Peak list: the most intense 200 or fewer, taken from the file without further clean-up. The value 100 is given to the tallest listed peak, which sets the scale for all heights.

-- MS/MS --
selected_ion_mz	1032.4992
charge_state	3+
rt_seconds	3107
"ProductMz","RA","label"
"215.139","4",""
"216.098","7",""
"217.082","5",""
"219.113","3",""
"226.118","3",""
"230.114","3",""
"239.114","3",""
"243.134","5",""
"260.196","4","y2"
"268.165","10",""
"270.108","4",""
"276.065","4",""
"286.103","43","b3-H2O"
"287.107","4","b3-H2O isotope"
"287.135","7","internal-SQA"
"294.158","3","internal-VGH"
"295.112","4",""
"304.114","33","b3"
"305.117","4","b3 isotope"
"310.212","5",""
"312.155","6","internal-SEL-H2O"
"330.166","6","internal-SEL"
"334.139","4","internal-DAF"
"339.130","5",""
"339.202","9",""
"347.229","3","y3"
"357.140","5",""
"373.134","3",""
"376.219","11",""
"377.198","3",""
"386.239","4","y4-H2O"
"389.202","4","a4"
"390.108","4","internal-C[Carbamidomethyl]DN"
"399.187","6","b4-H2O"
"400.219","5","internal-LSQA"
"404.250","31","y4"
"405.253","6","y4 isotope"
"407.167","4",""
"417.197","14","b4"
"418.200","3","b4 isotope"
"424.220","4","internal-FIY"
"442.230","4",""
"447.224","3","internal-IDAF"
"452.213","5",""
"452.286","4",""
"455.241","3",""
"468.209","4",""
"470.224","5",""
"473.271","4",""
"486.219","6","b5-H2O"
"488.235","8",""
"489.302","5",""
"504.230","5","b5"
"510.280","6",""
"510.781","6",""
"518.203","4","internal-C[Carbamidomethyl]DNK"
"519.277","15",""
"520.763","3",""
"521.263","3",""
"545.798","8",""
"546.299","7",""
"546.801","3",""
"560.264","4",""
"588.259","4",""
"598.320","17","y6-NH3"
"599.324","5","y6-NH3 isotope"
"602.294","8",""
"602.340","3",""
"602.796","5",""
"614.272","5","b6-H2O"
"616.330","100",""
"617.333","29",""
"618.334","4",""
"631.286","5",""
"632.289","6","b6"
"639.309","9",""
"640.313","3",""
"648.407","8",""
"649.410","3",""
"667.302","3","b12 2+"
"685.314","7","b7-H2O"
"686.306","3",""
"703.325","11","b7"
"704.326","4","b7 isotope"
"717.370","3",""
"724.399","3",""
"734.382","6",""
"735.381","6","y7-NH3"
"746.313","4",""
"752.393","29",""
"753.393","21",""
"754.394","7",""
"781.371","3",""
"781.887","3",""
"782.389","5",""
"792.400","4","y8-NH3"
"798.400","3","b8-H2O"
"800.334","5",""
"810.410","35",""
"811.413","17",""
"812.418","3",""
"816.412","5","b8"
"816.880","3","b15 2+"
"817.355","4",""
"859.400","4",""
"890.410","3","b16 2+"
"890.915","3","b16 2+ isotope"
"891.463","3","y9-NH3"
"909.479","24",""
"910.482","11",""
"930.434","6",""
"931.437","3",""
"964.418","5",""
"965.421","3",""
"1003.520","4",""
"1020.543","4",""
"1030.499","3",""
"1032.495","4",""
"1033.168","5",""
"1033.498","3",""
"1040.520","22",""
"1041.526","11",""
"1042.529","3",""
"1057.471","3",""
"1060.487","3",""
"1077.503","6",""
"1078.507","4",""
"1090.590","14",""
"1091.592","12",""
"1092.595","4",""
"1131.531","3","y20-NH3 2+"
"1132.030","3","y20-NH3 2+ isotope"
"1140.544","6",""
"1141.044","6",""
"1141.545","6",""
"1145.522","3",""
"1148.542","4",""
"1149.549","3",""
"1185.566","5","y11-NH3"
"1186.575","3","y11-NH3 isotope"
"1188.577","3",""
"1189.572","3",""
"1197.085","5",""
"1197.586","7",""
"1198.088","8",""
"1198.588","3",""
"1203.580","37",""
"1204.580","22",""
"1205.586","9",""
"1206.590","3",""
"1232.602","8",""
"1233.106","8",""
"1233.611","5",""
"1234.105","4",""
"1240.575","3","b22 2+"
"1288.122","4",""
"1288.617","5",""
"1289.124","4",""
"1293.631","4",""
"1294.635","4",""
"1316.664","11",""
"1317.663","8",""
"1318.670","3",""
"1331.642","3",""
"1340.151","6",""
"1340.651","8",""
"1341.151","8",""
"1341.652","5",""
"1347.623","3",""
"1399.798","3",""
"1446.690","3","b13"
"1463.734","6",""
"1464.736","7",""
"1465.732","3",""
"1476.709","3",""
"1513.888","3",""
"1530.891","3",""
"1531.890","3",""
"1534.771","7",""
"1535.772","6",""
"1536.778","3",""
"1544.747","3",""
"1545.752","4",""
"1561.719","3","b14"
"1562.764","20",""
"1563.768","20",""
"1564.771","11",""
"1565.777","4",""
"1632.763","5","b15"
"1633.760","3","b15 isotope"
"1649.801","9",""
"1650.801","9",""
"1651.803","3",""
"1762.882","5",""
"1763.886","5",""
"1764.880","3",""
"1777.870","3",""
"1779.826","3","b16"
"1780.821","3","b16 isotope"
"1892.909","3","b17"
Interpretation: SSELSQALC[Carbamidomethyl]DNKIDAFIYMVGHPNGSIK isolated at M+1
P(correct): 90%
Modified residues: carbamidomethylation on C9; Chemical formula: C134H212N36O44S2; Intensity explained: 24%; Bond coverage: 16 of 27
Another precursor seems to contribute: HTVTEAIPLGAILTLPATGSESNSGSVITQK (3+), giving 239.114 -> b2, 376.219 -> y3, 489.302 -> y4, 639.309 -> b6, 752.393 -> b7, 1090.590 -> b11, 1293.631 -> y13, 1530.891 -> b15, 1562.764 -> y16

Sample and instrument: Taxon: Aliivibrio salmonicida LFI1238. Sample details: strain: LFI1238; medium: minimal medium with 1% beta-chitin as sole carbon source; time: mid-exponential phase. Peptides were produced with trypsin as the protease. Tandem mass spectra were obtained on Q Exactive by means of HCD fragmentation.